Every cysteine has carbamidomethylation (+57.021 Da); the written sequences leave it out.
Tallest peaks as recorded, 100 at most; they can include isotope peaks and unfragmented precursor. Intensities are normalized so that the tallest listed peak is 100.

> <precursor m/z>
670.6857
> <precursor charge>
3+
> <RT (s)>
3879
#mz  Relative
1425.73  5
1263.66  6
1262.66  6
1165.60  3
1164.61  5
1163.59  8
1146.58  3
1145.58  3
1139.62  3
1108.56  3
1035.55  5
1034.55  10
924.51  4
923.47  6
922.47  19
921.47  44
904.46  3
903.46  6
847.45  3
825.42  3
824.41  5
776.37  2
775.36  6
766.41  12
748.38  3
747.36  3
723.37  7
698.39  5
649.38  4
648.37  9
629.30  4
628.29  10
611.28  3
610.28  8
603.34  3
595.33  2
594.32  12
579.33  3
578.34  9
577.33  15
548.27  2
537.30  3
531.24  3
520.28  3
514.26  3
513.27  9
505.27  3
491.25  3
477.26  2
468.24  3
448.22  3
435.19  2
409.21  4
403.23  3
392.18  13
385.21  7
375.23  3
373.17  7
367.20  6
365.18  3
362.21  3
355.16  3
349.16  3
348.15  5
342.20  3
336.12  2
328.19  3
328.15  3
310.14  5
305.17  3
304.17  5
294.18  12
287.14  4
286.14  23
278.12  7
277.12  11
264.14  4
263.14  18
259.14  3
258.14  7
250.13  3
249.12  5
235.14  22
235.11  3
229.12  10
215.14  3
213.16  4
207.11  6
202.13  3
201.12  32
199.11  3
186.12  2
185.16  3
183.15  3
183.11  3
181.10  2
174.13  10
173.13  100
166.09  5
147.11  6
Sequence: SLGDIVYVELPTEGKDFK
Assignment confidence: 99%
PTMs: none
Explained intensity: 73%
Cleavages seen: 15 of 17
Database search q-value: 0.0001
Measured neutral mass: 2009.035 Da
Order taken from the database: S1-L2, I5-V6
Ions assigned: 173.13 [a2], 921.47 [y8], 201.12 [b2], 286.14 [internal LGD], 235.14 [internal VY-CO], 922.47 [y8 iso1], 263.14 [internal VY], 392.18 [y3-NH3], 594.32 [y5], 294.18 [y2], 628.29 [internal PTEGKD], 229.12 [internal DI], 174.13 [a2 iso1], 1034.55 [y9], 513.27 [internal PTEGK], 1163.59 [y10], 723.37 [y6], 373.17 [b4], 258.14 [b3], 923.47 [y8 iso2], 147.11 [y1], 903.46 [y8-H2O], 1262.66 [y11], 1263.66 [y11 iso1], 1164.61 [y10 iso1], 1035.55 [y9 iso1], 824.41 [y7], 1425.73 [y12], 310.14 [internal PTE-H2O], 409.21 [y3], 629.30 [internal PTEGKD iso1], 213.16 [internal IV], 264.14 [internal VY iso1], 287.14 [internal LGD iso1], 199.11 [internal PT], 202.13 [b2 iso1], 847.45 [b8], 1145.58 [y10-H2O], 185.16 [internal IV-CO], 183.11 [b2-H2O], 748.38 [b7], 328.15 [internal PTE], 904.46 [y8-H2O iso1], 491.25 [internal DIVY], 328.19 [internal DIV], 1146.58 [y10-H2O iso1], 468.24 [b5-H2O], 1165.60 [y10 iso2], 505.27 [internal YVEL], 520.28 [y4-NH3], 362.21 [internal VYV], 355.16 [b4-H2O], 537.30 [y4], 448.22 [internal GKDF], 825.42 [y7 iso1], 342.20 [internal VEL], 181.10 [internal PT-H2O], 186.12 [internal GK], 595.33 [y5 iso1]

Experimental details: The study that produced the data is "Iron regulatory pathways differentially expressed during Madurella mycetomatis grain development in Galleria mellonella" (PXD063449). The origin of the sample is Madurella mycetomatis. Recorded for this sample: strain: MM55; material: mycelia; treatment: iron limitation; time: 7 days; medium: iron-deplete yeast nitrogen base with glucose and glutamine, pH 6.5; extract: SDS lysate, FASP tryptic digest. Digested with trypsin. Instrument: Q Exactive (fragmentation by HCD).